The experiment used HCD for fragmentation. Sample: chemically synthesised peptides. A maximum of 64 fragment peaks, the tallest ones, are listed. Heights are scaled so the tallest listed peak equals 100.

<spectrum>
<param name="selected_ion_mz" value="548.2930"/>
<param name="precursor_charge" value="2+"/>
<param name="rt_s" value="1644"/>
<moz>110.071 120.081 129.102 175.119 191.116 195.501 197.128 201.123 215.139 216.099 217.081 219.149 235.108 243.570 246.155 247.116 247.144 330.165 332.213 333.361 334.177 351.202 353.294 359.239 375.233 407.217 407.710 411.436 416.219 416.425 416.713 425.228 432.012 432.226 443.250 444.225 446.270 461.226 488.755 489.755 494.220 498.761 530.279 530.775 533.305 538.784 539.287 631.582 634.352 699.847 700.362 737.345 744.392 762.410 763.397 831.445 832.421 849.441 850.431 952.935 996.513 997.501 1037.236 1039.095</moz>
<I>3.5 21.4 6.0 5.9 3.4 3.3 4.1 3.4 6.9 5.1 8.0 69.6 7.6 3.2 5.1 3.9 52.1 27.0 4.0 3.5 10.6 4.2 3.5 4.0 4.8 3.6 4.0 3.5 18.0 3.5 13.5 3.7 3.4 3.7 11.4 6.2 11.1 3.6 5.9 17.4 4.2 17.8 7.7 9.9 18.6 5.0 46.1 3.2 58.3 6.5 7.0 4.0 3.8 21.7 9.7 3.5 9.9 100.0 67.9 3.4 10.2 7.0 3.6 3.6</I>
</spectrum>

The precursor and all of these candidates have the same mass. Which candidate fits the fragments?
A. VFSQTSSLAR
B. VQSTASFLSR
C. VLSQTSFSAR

A, sequence VFSQTSSLAR.

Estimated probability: 99%
Peak labels: 175.119 = y1 | 246.155 = y2 | 359.239 = y3 | 446.270 = y4 | 533.305 = y5 | 634.352 = y6 | 762.410 = y7 | 849.441 = y8 | 425.228 = y8++ | 996.513 = y9 | 498.761 = y9++ | 247.144 = b2 | 334.177 = b3 | 737.345 = b7 | 850.431 = b8 | 744.392 = y7-H2O | 416.219 = y8-H2O++ | 416.713 = y8-NH3++ | 489.755 = y9-H2O++ | 444.225 = b4-H2O | 832.421 = b8-H2O | 219.149 = a2 | 539.287 = parent-H2O++ | 201.123 = internal SL | 216.099 = internal SQ | 235.108 = internal FS | 120.081 = F immonium